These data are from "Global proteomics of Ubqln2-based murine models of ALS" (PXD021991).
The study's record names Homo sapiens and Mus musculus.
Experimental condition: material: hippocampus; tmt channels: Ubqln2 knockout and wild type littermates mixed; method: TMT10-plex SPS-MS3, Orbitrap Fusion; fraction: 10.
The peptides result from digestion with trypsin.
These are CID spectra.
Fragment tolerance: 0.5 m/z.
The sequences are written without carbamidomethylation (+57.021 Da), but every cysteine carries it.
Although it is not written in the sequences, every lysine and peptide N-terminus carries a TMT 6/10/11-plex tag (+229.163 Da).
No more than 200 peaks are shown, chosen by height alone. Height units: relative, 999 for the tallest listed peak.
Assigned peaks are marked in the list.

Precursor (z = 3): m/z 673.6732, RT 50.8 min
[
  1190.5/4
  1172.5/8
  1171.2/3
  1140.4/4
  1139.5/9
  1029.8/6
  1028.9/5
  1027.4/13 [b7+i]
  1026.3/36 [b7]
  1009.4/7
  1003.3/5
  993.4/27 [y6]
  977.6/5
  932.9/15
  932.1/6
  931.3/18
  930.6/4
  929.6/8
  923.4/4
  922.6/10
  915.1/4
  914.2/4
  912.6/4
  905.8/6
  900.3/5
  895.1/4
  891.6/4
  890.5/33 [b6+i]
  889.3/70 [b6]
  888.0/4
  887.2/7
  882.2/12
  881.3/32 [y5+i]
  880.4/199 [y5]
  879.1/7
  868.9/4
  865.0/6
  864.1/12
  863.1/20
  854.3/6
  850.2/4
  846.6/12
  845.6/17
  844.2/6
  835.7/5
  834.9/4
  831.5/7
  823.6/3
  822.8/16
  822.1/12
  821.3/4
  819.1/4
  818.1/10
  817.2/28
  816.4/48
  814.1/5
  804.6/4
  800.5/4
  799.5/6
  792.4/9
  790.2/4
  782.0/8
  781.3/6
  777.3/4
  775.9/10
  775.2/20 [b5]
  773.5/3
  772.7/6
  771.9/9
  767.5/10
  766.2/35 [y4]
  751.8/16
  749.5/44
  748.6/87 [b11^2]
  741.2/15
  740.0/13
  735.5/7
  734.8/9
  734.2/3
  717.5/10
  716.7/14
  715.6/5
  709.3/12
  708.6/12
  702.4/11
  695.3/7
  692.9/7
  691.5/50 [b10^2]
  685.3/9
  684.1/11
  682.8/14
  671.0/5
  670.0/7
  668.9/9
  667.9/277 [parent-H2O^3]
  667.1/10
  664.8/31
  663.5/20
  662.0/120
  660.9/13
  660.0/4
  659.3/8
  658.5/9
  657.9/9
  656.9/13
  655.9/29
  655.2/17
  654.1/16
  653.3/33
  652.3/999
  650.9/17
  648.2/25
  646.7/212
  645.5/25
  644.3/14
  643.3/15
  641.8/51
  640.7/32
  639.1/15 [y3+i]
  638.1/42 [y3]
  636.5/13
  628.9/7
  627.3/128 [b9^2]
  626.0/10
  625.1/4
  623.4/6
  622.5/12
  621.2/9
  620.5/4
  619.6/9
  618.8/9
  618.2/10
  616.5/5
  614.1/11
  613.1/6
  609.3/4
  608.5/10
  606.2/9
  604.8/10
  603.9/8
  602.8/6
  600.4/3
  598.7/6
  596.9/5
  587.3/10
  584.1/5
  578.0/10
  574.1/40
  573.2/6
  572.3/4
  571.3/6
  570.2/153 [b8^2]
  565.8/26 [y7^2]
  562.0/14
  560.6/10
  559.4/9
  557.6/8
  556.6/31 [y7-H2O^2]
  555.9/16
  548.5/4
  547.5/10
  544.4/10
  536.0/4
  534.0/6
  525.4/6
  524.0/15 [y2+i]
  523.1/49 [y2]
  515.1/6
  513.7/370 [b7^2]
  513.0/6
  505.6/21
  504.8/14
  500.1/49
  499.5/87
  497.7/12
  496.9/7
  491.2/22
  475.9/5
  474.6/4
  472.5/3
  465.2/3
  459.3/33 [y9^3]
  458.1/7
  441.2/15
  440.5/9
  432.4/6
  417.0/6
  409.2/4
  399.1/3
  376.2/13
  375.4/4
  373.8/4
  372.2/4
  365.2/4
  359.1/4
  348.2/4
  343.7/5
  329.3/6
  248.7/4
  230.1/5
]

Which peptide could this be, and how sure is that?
{"VEEGMNHINQDM[+15.9949]K": "99%"}

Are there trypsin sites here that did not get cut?
Zero missed sites.

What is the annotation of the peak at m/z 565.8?
The m/z 565.8 peak is y7^2, meaning the last 7 residues (HINQDMK), charge 2+.

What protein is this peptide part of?
Isoform 2 of Synaptosomal-associated protein 25 (SNAP25, P60880-2, Homo sapiens), residues 60 to 72.

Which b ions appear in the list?
b5, b6, b7, b8, b9, b10 and b11.